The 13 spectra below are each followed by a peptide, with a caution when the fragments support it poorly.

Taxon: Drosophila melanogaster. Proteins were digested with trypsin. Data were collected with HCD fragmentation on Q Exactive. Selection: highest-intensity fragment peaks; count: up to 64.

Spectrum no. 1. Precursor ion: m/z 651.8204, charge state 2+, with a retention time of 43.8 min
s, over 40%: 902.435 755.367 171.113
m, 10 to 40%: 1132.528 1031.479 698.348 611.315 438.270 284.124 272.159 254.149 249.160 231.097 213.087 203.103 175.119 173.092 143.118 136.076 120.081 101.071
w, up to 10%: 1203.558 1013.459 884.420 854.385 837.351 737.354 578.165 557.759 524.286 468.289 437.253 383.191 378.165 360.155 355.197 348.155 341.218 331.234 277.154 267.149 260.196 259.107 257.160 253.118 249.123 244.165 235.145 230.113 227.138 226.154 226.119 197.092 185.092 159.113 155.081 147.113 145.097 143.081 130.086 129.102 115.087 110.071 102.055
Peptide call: VATEFGSSSYVR
Match probability: 99%
Bonds covered: 10 of 11 | Specificity: one end was not made by the enzyme
Fragment annotation: 102.055 [imm(E)] | 120.081 [imm(F)] | 136.076 [imm(Y)] | 143.118 [a2] | 145.097 [AT-CO internal] | 155.081 [AT-H2O internal] | 171.113 [b2] | 173.092 [AT internal] | 175.119 [y1] | 203.103 [TE-CO internal] | 213.087 [TE-H2O internal] | 231.097 [TE internal] | 244.165 [a3] | 254.149 [b3-H2O] | 257.160 [y2-NH3] | 272.159 [b3] | 360.155 [TEF-H2O internal] | 378.165 [TEF internal] | 383.191 [b4-H2O] | 437.253 [y3] | 524.286 [y4] | 557.759 [y10-H2O^2+] | 611.315 [y5] | 698.348 [y6] | 737.354 [y7-H2O] | 755.367 [y7] | 884.420 [y8-H2O] | 902.435 [y8] | 1013.459 [y9-H2O] | 1031.479 [y9] | 1132.528 [y10] | 1203.558 [y11]

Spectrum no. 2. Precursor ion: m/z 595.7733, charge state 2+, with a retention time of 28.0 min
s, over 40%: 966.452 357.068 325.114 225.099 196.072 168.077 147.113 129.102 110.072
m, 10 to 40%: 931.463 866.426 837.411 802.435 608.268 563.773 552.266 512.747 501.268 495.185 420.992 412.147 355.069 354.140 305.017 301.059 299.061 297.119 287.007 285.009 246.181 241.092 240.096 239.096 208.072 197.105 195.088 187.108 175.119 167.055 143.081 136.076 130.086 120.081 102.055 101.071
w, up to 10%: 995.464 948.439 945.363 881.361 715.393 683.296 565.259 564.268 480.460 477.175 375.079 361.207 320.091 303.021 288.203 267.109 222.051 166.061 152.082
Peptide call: SHEGEEAYIR
Match probability: 75%
Fragment annotation: 102.055 [imm(E)] | 110.072 [imm(H)] | 136.076 [imm(Y)] | 175.119 [y1] | 197.105 [a2] | 225.099 [b2] | 288.203 [y2] | 354.140 [b3] | 837.411 [y7] | 948.439 [y8-H2O] | 966.452 [y8]

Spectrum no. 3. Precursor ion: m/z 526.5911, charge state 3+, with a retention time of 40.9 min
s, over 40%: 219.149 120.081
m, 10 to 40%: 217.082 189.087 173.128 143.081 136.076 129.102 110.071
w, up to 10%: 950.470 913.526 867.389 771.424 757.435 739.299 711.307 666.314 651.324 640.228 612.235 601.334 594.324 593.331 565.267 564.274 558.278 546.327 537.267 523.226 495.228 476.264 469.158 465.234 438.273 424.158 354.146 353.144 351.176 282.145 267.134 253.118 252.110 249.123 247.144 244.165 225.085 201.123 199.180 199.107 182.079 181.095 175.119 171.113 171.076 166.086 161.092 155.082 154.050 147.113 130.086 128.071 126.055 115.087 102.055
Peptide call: FVSEGDGGHVKPTTF
Match probability: 85%
Bonds covered: 6 of 14 | Taxon: Drosophila melanogaster | Specificity: one end was not made by the enzyme
Fragment annotation: 102.055 [imm(E)] | 110.071 [imm(H)] | 120.081 [imm(F)] | 166.086 [y1] | 171.113 [PT-CO internal] | 181.095 [PT-H2O internal] | 189.087 [SE-CO internal] | 199.107 [PT internal] | 217.082 [SE internal] | 219.149 [a2] | 247.144 [b2] | 249.123 [y2-H2O] | 252.110 [GGH internal] | 267.134 [y2] | 351.176 [GGHV internal] | 465.234 [y4] | 558.278 [y11^2+] | 593.331 [y5] | 666.314 [y13^2+]

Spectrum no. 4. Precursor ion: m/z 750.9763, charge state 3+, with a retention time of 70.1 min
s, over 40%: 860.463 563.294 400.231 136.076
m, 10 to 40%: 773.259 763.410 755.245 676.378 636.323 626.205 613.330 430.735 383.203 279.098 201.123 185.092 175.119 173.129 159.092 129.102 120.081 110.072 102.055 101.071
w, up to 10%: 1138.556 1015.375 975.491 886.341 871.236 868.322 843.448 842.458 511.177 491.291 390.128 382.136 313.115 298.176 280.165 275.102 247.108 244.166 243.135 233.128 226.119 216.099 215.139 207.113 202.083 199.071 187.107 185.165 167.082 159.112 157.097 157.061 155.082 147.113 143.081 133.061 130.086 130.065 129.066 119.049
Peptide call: ES[Phospho]NSEDELEYDPSLYPQR
Match probability: 50%
Lower-ranked matches: ESNS[Phospho]EDELEYDPSLYPQR [40%]
Fragment annotation for the first candidate: 101.071 [imm(Q)] | 102.055 [a1] | 136.076 [imm(Y)] | 157.097 [PS-CO internal] | 167.082 [PS-H2O internal] | 173.129 [SL-CO internal] | 175.119 [y1] | 185.092 [PS internal] | 199.071 [b2-H3PO4] | 201.123 [SL internal] | 202.083 [NS internal] | 215.139 [EL-CO internal] | 226.119 [PQ internal] | 243.135 [EL internal] | 279.098 [YD internal] | 280.165 [PSL-H2O internal] | 298.176 [PSL internal] | 313.115 [b3-H3PO4] | 383.203 [y3-NH3] | 400.231 [y3] | 430.735 [y7^2+] | 563.294 [y4] | 676.378 [y5] | 763.410 [y6] | 773.259 [b7-H3PO4] | 842.458 [y7-H2O] | 860.463 [y7] | 871.236 [b7] | 886.341 [b8-H3PO4] | 975.491 [y8] | 1138.556 [y9]

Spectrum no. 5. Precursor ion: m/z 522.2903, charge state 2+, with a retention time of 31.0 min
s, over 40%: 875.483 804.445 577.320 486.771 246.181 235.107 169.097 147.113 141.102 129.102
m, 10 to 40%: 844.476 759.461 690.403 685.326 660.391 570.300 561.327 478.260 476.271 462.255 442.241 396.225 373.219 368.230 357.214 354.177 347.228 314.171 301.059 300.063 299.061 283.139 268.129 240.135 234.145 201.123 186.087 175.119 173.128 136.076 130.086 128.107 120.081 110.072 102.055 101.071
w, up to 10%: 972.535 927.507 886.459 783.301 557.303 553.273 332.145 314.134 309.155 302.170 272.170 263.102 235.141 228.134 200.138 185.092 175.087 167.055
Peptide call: APANITTEVK
Match probability: 99%
Bonds covered: 8 of 9 | Taxon: Drosophila melanogaster | Specificity: one end was not made by the enzyme
Fragment annotation: 102.055 [imm(E)] | 129.102 [y1-H2O] | 130.086 [y1-NH3] | 141.102 [a2] | 147.113 [y1] | 169.097 [b2] | 186.087 [AN internal] | 200.138 [NI-CO internal] | 228.134 [NI internal] | 240.135 [b3] | 246.181 [y2] | 283.139 [PAN internal] | 314.134 [TTE-H2O internal] | 332.145 [TTE internal] | 354.177 [b4] | 357.214 [y3-H2O] | 396.225 [PANI internal] | 476.271 [y4] | 478.260 [y9-NH3^2+] | 486.771 [y9^2+] | 577.320 [y5] | 690.403 [y6] | 804.445 [y7] | 875.483 [y8] | 972.535 [y9]

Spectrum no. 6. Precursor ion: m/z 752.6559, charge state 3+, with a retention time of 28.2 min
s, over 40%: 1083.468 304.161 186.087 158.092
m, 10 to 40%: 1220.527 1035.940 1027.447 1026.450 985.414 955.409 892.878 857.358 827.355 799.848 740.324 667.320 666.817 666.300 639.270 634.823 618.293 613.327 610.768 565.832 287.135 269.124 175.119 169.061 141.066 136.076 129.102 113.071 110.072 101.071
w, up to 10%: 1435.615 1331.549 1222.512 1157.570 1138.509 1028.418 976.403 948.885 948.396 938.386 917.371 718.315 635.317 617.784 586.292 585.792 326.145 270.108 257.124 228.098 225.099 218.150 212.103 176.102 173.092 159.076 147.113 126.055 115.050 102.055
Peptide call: NATGQADYSQHGAQSTGYDER
Match probability: 99%
Bonds covered: 15 of 20 | Specificity: one end was not made by the enzyme
Fragment annotation: 101.071 [imm(Q)] | 102.055 [imm(E)] | 110.072 [imm(H)] | 136.076 [imm(Y)] | 141.066 [TG-H2O internal] | 158.092 [a2] | 159.076 [TG internal] | 169.061 [b2-NH3] | 173.092 [AT internal] | 175.119 [y1] | 186.087 [b2] | 257.124 [GQA internal] | 269.124 [b3-H2O] | 270.108 [b3-NH3] | 287.135 [b3] | 304.161 [y2] | 326.145 [b4-H2O] | 610.768 [y11^2+] | 639.270 [y5] | 718.315 [y13^2+] | 740.324 [y6] | 799.848 [y14^2+] | 827.355 [y7] | 857.358 [y15^2+] | 892.878 [y16^2+] | 938.386 [y8-NH3] | 948.396 [y17-NH3^2+] | 955.409 [y8] | 976.403 [y18-H2O^2+] | 985.414 [y18^2+] | 1026.450 [y9] | 1027.447 [y9 isotope] | 1035.940 [y19^2+] | 1083.468 [y10] | 1220.527 [y11] | 1331.549 [y12-NH3] | 1435.615 [y13]

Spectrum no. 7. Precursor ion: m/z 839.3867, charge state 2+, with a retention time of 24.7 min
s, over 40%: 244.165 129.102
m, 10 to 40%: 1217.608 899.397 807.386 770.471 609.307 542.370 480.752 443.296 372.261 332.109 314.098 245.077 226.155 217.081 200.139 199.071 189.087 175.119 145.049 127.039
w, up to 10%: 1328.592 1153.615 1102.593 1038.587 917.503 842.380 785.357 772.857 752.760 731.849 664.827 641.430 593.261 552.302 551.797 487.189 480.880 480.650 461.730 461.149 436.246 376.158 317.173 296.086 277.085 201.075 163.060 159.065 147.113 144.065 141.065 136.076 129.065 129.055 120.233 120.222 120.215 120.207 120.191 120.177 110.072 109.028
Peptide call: DTDEN[Deamidated]GQM[Oxidation]EVVAKPK
Match probability: 90%
Bonds covered: 12 of 14 | Taxon: Drosophila melanogaster
Fragment annotation: 129.102 [y1-H2O] | 147.113 [y1] | 189.087 [a2] | 199.071 [b2-H2O] | 200.139 [AK internal] | 217.081 [b2] | 226.155 [y2-H2O] | 244.165 [y2] | 245.077 [DE internal] | 277.085 [M[Oxidation]E internal] | 314.098 [b3-H2O] | 332.109 [b3] | 372.261 [y3] | 443.296 [y4] | 461.149 [b4] | 542.370 [y5] | 551.797 [y10^2+] | 552.302 [y10^2+ isotope] | 609.307 [y11^2+] | 641.430 [y6] | 664.827 [y12-H2O^2+] | 770.471 [y7] | 772.857 [y14-H2O^2+] | 807.386 [p-CH4SO^2+] | 917.503 [y8] | 1038.587 [y10-CH4SO] | 1102.593 [y10] | 1153.615 [y11-CH4SO] | 1217.608 [y11]

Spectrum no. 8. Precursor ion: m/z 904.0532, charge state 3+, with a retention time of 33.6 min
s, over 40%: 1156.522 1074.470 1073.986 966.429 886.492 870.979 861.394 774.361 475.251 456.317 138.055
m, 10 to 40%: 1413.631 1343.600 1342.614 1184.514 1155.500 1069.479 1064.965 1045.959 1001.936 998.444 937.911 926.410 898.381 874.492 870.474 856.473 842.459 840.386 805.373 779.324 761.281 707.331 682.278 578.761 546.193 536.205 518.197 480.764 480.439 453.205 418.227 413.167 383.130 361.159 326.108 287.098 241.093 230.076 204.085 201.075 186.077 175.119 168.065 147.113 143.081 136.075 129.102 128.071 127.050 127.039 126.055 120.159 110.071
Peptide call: GN[Deamidated]GGGGYGSAGGSESTASVSAHSPSDGPSSK
Match probability: 95%
Bonds covered: 17 of 30 | Taxon: Drosophila melanogaster
Fragment annotation: 110.071 [imm(H)] | 129.102 [y1-H2O] | 136.075 [imm(Y)] | 147.113 [y1] | 230.076 [b3] | 287.098 [b4] | 326.108 [b5-H2O] | 383.130 [b6-H2O] | 418.227 [y4] | 475.251 [y5] | 546.193 [b7-H2O] | 578.761 [y12^2+] | 707.331 [y15^2+] | 761.281 [b10-H2O] | 774.361 [y8] | 861.394 [y9] | 898.381 [p-NH3^3+] | 937.911 [y20^2+] | 966.429 [y21^2+] | 998.444 [y10] | 1001.936 [y22^2+] | 1064.965 [y24-H2O^2+] | 1069.479 [y11] | 1073.986 [y24^2+] | 1155.500 [y25^2+] | 1156.522 [y12] | 1342.614 [y14]

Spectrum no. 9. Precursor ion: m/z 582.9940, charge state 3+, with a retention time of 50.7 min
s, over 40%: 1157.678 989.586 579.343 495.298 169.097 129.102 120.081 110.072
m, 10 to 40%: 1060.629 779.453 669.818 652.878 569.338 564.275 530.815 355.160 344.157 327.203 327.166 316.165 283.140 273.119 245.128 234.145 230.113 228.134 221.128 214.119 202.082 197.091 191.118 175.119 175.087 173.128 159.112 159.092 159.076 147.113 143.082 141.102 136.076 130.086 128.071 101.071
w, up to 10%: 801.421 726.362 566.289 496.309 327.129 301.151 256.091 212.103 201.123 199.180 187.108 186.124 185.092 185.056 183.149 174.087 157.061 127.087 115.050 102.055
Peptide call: unidentified

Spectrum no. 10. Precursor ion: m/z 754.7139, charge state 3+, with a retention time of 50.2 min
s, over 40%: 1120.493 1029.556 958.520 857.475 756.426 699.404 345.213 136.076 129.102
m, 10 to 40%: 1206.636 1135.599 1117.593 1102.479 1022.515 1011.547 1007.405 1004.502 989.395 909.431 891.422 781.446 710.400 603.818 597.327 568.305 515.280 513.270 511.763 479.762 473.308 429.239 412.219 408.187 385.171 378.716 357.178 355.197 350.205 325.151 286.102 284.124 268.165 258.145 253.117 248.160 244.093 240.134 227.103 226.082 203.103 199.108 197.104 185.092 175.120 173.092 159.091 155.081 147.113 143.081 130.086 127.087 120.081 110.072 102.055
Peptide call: ENLS[Phospho]PKEEILATTGPEKPTK
Match probability: 95%
Bonds covered: 13 of 19
Fragment annotation: 102.055 [a1] | 127.087 [GP-CO internal] | 129.102 [y1-H2O] | 130.086 [y1-NH3] | 147.113 [y1] | 155.081 [GP internal] | 173.092 [AT internal] | 185.092 [TT-H2O internal] | 199.108 [PT internal] | 203.103 [TT internal] | 226.082 [b2-H2O] | 227.103 [PE internal] | 240.134 [KE-H2O internal] | 244.093 [b2] | 248.160 [y2] | 258.145 [KE internal] | 284.124 [GPE internal] | 345.213 [y3] | 350.205 [y6^2+] | 355.197 [PKE internal] | 357.178 [b3] | 378.716 [y7^2+] | 385.171 [TGPE internal] | 412.219 [GPEK internal] | 429.239 [y8^2+] | 473.308 [y4] | 479.762 [y9^2+] | 511.763 [b9-H3PO4^2+] | 515.280 [y10^2+] | 568.305 [b10-H3PO4^2+] | 597.327 [PKEEI internal] | 603.818 [b11-H3PO4^2+] | 699.404 [y6] | 756.426 [y7] | 857.475 [y8] | 909.431 [b8-H3PO4] | 958.520 [y9] | 989.395 [b8-H2O] | 1007.405 [b8] | 1011.547 [y10-H2O] | 1022.515 [b9-H3PO4] | 1029.556 [y10] | 1102.479 [b9-H2O] | 1120.493 [b9] | 1135.599 [b10-H3PO4] | 1206.636 [b11-H3PO4]

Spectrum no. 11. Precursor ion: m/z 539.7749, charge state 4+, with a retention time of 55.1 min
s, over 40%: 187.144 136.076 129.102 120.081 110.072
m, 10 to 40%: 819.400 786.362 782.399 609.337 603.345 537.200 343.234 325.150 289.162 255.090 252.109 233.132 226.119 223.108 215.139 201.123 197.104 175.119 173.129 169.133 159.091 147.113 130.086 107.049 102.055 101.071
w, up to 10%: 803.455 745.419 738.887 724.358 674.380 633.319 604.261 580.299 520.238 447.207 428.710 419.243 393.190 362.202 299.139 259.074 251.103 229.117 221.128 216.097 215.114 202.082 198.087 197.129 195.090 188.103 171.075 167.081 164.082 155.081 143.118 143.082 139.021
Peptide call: TLQSYSGFIGHLQN[Deamidated]HEPVK
Match probability: 90%
Bonds covered: 8 of 18 | Taxon: Drosophila melanogaster
Fragment annotation: 101.071 [imm(Q)] | 102.055 [imm(E)] | 110.072 [imm(H)] | 120.081 [imm(F)] | 129.102 [y1-H2O] | 130.086 [y1-NH3] | 136.076 [imm(Y)] | 147.113 [y1] | 187.144 [a2] | 188.103 [QS-CO internal] | 197.129 [b2-H2O] | 198.087 [QS-H2O internal] | 215.139 [b2] | 216.097 [QS internal] | 223.108 [SY-CO internal] | 251.103 [SY internal] | 343.234 [y3] | 580.299 [y10^2+] | 609.337 [y5] | 724.358 [y6] | 738.887 [y13^2+] | 782.399 [y14^2+]

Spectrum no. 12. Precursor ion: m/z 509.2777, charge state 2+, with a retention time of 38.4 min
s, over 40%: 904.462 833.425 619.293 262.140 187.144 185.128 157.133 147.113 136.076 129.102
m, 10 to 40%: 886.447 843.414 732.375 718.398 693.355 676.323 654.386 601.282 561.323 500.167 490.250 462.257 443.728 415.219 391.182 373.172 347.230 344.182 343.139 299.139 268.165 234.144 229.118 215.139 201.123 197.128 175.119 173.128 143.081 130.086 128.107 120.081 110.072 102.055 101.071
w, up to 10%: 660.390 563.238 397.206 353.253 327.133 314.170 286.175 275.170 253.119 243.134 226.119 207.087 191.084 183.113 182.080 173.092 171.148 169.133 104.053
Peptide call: IATLEVEDK
Match probability: 99%
Bonds covered: 8 of 8 | Taxon: Drosophila melanogaster | Specificity: one end was not made by the enzyme
Fragment annotation: 102.055 [imm(E)] | 129.102 [y1-H2O] | 130.086 [y1-NH3] | 147.113 [y1] | 157.133 [a2] | 173.092 [AT internal] | 185.128 [b2] | 187.144 [TL-CO internal] | 197.128 [TL-H2O internal] | 201.123 [EV-CO internal] | 215.139 [TL internal] | 229.118 [EV internal] | 243.134 [LE internal] | 262.140 [y2] | 268.165 [b3-H2O] | 286.175 [b3] | 344.182 [TLE internal] | 373.172 [y3-H2O] | 391.182 [y3] | 415.219 [ATLE internal] | 443.728 [y8-H2O^2+] | 490.250 [y4] | 601.282 [y5-H2O] | 619.293 [y5] | 732.375 [y6] | 833.425 [y7] | 886.447 [y8-H2O] | 904.462 [y8]

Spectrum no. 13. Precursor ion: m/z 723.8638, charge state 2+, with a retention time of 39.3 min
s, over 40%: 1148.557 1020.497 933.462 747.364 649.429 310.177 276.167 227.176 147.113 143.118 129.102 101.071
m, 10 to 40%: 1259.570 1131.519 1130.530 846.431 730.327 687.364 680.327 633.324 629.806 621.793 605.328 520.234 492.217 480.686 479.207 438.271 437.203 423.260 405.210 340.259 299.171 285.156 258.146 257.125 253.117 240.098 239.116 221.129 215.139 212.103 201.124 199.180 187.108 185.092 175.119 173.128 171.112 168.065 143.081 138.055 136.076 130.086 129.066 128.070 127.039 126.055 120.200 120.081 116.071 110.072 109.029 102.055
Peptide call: unassigned